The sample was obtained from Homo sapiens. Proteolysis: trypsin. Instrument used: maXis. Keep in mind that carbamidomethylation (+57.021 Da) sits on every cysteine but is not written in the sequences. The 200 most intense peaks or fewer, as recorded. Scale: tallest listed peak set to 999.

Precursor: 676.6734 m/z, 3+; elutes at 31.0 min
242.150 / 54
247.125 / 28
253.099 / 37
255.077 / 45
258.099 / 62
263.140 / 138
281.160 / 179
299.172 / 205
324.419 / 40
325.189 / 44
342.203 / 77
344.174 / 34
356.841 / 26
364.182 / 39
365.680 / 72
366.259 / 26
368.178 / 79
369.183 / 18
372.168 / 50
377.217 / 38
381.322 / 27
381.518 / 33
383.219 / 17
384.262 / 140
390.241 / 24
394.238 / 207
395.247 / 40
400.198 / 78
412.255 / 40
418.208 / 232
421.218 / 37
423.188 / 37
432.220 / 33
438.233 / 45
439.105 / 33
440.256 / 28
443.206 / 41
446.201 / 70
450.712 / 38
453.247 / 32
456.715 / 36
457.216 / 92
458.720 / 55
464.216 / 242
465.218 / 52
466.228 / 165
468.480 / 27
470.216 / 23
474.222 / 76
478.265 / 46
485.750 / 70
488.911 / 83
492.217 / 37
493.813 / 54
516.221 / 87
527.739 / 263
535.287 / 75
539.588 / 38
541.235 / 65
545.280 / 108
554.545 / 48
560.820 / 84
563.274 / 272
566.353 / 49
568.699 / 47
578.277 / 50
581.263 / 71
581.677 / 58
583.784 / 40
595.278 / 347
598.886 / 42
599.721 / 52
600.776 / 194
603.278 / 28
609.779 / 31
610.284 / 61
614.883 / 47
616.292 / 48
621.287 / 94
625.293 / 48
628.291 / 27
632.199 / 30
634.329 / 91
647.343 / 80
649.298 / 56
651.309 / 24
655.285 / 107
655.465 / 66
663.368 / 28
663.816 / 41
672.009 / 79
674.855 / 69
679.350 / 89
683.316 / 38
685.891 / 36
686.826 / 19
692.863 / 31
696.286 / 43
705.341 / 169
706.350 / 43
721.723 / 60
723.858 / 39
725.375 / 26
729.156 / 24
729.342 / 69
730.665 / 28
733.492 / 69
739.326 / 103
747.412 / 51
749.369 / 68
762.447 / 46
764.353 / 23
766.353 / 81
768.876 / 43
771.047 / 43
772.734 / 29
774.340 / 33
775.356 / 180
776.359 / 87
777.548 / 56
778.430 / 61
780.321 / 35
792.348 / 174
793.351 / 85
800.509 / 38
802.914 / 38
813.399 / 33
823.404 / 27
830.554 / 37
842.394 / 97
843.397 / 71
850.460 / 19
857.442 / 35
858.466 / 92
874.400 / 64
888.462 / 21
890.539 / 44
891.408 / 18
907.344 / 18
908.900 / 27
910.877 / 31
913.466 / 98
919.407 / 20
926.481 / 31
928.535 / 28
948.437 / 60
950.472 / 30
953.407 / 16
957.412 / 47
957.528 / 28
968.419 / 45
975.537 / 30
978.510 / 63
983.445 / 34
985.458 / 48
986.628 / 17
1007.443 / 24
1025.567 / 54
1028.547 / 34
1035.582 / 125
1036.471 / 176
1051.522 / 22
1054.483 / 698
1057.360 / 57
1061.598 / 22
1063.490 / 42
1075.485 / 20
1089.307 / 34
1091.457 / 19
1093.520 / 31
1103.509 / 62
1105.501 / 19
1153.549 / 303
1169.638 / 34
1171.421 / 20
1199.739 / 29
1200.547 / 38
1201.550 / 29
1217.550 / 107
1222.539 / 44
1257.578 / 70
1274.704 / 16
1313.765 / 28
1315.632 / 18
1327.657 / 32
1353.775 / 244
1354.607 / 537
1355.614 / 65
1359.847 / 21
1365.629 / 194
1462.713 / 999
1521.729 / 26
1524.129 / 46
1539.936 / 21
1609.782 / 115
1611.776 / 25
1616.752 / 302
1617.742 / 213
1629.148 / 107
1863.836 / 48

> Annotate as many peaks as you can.
y2 263.140, y3 400.198, y6 705.341, y7 842.394, y8 957.412, y9 1054.483, y9++ 527.739, y10 1153.549, y12 1365.629, y12++ 683.316, y15 1616.752, y18++ 950.472, b2 242.150, b3 299.172, b4 412.255, y8-H2O++ 470.216, y9-H2O 1036.471, b3-H2O 281.160, b4-H2O 394.238, b9-H2O 857.442, b16-NH3 1611.776, a4 384.262, internal GLPG 325.189, internal AYH 372.168, internal HAAY 443.206, internal PGPPD 464.216, internal PPDVPD 621.287, internal PDHAAY 655.285, internal PGPPD isotope 465.218, y6 isotope 706.350, y7 isotope 843.397, y15 isotope 1617.742

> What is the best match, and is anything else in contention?
1. QLGLPGPPDVPDHAAYHPF: 0.99

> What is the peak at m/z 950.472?
The peak at m/z 950.472 belongs to y18++, i.e. the last 18 residues (LGLPGPPDVPDHAAYHPF), charge 2+.

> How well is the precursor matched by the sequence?
The theoretical m/z is 676.6706, which gives an error of +4.1 ppm.

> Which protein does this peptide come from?
Inter-alpha-trypsin inhibitor heavy chain H4 (ITIH4, Q14624), residues 669 to 687.

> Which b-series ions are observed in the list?
b2, b3 and b4.